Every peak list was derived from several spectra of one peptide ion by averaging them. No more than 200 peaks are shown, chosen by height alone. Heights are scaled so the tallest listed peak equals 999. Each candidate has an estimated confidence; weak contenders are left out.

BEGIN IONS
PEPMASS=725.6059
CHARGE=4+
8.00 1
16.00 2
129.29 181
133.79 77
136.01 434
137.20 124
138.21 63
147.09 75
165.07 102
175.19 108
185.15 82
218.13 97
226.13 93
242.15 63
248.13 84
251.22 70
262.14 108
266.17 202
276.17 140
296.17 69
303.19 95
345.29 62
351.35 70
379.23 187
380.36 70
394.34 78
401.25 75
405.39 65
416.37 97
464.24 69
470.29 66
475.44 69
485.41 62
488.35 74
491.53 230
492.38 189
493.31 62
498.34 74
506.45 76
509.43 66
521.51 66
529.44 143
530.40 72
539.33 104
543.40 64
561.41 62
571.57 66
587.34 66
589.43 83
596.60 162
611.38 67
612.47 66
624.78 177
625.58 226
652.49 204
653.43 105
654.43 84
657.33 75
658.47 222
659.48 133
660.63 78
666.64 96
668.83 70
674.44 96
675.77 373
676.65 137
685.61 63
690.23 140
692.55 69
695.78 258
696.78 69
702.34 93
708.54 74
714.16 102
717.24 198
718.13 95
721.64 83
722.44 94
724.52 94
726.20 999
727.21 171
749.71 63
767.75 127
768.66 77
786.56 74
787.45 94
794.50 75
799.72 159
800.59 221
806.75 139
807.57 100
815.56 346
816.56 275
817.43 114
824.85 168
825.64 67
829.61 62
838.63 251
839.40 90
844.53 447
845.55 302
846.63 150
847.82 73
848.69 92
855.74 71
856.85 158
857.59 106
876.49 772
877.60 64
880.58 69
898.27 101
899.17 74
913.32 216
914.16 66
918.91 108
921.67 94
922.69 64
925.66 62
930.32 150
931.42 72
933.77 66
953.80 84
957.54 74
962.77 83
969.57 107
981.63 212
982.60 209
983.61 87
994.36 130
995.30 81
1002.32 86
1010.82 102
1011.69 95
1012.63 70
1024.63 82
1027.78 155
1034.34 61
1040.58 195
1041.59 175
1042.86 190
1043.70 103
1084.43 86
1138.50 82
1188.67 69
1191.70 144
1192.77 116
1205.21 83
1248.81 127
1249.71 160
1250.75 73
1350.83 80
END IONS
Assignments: 175.19 is y1, 303.19 is y2, 416.37 is y3, 529.44 is y4, 658.47 is y5, 844.53 is y6, 981.63 is y7, 1191.70 is y9, 1248.81 is y10, 675.77 is y11(2+), 799.72 is y13(2+), 695.78 is y18(3+), 266.17 is b3, 133.79 is b3(2+), 379.23 is b4, 815.56 is b7, 969.57 is b9, 1040.58 is b10, 1034.34 is y18-H2O(2+), 136.01 is Y immonium, 845.55 is y6+i, 1192.77 is y9+i
Best candidate: GAHLLC[+57.0215]YPGAFN[+0.9840]M[+15.9949]TTGPLHWELLQR 0.98
Mods: carbamidomethylation on C6, deamidation on N12 and oxidation on M13 | Monoisotopic mass: 2898.3945 Da | Order not fixed by the main ion series: G1-H3, L5-Y7, P8-G9, F11-N12, M13-T14, P17-L18

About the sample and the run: This one is from Zea mays. Ion dissociation was performed by HCD. Fragments were measured at unit resolution, so match them within 0.5 m/z.